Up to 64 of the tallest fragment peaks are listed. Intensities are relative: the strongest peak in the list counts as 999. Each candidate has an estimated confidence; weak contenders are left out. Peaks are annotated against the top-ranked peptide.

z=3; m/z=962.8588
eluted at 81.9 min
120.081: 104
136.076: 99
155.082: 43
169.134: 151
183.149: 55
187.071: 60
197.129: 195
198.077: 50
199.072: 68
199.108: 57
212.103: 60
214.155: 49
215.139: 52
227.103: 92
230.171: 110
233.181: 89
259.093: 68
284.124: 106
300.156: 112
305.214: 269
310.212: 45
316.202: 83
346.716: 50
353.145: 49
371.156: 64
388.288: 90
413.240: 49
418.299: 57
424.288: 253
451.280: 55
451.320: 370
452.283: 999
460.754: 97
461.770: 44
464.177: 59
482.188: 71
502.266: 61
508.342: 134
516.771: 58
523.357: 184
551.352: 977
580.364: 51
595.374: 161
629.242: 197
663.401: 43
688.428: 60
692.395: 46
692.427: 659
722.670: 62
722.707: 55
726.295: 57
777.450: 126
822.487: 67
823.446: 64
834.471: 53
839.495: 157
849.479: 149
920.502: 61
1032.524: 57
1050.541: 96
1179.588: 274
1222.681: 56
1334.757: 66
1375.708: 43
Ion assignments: 451.32 -> y1 +K[TMTpro], 508.34 -> y2 +G, 595.37 -> y3 +S, 692.43 -> y4 +P, 346.72 -> y4^2+, 839.50 -> y5 +F, 452.28 -> b1 +[TMTpro]-F, 551.35 -> b2 +V, 777.45 -> b4 +PE, 834.47 -> b5 +G, 1050.54 -> b7 +SE, 1179.59 -> b8 +E, 1375.71 -> b10 +PV, 1334.76 -> y10-CH4SO, 1032.52 -> b7-H2O, 424.29 -> a1, 523.36 -> a2, 169.13 -> internal VP-CO, 187.07 -> internal EG, 197.13 -> internal VP, 199.11 -> internal PE-CO, 227.10 -> internal PE, 259.09 -> internal EE, 284.12 -> internal PEG, 300.16 -> internal LGE, 310.21 -> internal PVL, 371.16 -> internal PEGS, 413.24 -> internal LLGE, 629.24 -> internal PEGSEE, 120.08 -> imm. F, 305.21 -> whole tag
Matches:
  [TMTpro]-FVPEGSEEPVLLGELM[Oxidation]FPSGK[TMTpro]	0.99
Mods: a TMTpro tag on the N-terminus, oxidation on M16 and a TMTpro tag on K21; Molecular formula: C120[13C]14H210N24[15N]4O39S; Precursor error: +5.7 ppm; Share of listed intensity explained: 74%; Cleavages seen: 12 of 20; Observed mass: 2885.555 Da

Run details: Organism: Rattus norvegicus. Conditions of this sample: material: whole brain. The digest was prepared with trypsin. The measurements used Orbitrap Fusion as the mass spectrometer and HCD for fragmentation.